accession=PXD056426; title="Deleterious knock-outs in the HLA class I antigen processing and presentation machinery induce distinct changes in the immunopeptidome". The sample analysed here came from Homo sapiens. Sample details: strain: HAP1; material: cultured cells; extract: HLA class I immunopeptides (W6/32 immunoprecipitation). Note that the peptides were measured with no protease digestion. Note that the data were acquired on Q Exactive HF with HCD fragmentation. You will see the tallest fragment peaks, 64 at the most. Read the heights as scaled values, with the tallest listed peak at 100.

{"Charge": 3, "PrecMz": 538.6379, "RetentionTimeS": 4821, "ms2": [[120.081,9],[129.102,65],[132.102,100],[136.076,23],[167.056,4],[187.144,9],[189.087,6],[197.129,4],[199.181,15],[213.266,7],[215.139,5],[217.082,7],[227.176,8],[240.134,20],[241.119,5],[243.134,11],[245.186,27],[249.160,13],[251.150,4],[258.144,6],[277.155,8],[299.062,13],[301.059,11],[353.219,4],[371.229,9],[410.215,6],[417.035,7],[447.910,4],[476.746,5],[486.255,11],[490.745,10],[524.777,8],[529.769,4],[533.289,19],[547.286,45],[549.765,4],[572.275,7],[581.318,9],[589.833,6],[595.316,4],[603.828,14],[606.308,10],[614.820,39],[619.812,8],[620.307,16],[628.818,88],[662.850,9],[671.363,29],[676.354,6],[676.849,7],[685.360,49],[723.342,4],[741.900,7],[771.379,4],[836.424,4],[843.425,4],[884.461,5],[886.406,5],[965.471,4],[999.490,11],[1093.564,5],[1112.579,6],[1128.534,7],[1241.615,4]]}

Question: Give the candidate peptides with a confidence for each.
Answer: KEIDKNDHLYILL [secure]

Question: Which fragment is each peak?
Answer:
- 132.102: y1
- 136.076: imm(Y)
- 215.139: EI-CO internal
- 227.176: y2-H2O
- 240.134: b2-H2O
- 241.119: b2-NH3
- 243.134: EI internal
- 245.186: y2
- 249.160: LY-CO internal
- 251.150: HL internal
- 258.144: b2
- 277.155: LY internal
- 353.219: b3-H2O
- 371.229: b3
- 486.255: b4
- 490.745: b8++
- 547.286: b9++
- 619.812: b10-H2O++
- 620.307: b10-NH3++
- 628.818: b10++
- 676.354: b11-H2O++
- 676.849: b11-NH3++
- 685.360: b11++
- 741.900: b12++
- 843.425: b7
- 1093.564: b9